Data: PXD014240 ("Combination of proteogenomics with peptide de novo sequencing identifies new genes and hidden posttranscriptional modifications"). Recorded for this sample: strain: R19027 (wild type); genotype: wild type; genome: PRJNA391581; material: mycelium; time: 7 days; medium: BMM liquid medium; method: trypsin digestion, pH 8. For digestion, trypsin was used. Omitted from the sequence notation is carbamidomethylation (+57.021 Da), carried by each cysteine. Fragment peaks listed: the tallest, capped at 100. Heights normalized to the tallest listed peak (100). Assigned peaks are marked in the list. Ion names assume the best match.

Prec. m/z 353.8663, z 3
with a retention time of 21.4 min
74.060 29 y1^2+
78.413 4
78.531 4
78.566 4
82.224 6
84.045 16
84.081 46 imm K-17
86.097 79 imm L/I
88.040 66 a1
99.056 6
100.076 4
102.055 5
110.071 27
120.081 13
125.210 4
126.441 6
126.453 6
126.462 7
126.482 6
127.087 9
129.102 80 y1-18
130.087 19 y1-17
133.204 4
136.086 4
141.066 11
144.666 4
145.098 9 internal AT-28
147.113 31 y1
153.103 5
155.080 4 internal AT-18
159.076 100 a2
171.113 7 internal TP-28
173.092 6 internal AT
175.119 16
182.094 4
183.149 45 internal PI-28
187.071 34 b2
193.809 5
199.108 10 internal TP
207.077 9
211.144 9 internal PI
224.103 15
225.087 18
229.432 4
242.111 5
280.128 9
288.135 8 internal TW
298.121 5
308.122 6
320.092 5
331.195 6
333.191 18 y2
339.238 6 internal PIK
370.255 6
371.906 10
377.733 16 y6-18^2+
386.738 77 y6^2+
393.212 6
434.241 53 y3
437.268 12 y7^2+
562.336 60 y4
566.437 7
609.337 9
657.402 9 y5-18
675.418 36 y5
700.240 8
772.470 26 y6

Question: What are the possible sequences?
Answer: DATPIKTWK (prob. 0.99)

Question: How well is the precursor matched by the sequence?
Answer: theoretical_mz=353.8660; error=+1.0 ppm.

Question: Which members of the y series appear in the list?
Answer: y1, y2, y3, y4, y5, y6 and y7.

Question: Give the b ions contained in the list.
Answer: b2.